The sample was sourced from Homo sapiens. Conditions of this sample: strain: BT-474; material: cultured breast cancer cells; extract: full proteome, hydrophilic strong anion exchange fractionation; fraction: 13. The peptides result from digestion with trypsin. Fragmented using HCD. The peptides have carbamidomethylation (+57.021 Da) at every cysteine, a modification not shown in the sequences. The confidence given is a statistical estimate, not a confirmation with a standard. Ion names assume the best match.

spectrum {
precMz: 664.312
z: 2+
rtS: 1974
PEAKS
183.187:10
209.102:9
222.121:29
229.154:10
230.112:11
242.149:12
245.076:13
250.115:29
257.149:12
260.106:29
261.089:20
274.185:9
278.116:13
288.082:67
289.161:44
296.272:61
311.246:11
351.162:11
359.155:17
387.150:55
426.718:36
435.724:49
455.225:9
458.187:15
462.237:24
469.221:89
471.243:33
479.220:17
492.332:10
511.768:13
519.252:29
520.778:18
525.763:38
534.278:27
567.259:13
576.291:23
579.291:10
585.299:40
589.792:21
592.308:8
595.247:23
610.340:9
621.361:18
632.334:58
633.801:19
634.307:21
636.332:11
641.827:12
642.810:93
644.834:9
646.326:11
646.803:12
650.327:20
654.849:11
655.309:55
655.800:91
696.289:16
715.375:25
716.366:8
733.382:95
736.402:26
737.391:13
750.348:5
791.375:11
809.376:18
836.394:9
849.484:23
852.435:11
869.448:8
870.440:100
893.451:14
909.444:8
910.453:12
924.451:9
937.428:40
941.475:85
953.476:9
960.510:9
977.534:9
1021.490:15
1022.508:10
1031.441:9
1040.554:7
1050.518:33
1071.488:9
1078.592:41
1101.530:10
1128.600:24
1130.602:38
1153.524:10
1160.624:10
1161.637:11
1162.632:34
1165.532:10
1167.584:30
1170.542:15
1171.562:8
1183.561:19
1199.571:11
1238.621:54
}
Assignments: y2+ = 289.161; y4+ = 519.252; y5+ = 632.334; y6+ = 733.382; y7+ = 870.440; y7++ = 435.724; y8+ = 941.475; y8++ = 471.243; y9+ = 1040.554; y9++ = 520.778; y10++ = 585.299; b2+ = 288.082; b3+ = 387.150; b4+ = 458.187; b5+ = 595.247; b6+ = 696.289; b7+ = 809.376; y6-H2O+ = 715.375; y7-H2O+ = 852.435; y7-H2O++ = 426.718; y8-NH3+ = 924.451; y8-H2O++ = 462.237; y9-H2O++ = 511.768; y10-H2O++ = 576.291; a3+ = 359.155; prec-H2O++ = 655.309; prec-NH3++ = 655.800; internal AH = 209.102
First choice: [+43.0058]-DEVAHTLTENR
Assignment confidence: near certain
Alternatives: none close
Modifications: carbamylation on the N-terminus
Molecular formula: C53H86N18O22
Backbone bonds with an ion: 8 of 10
Protein match: RAC-alpha serine/threonine-protein kinase (AKT1, P31749)
Position in protein: 190-200
Order not fixed by the main ion series: T8-E9, N10-R11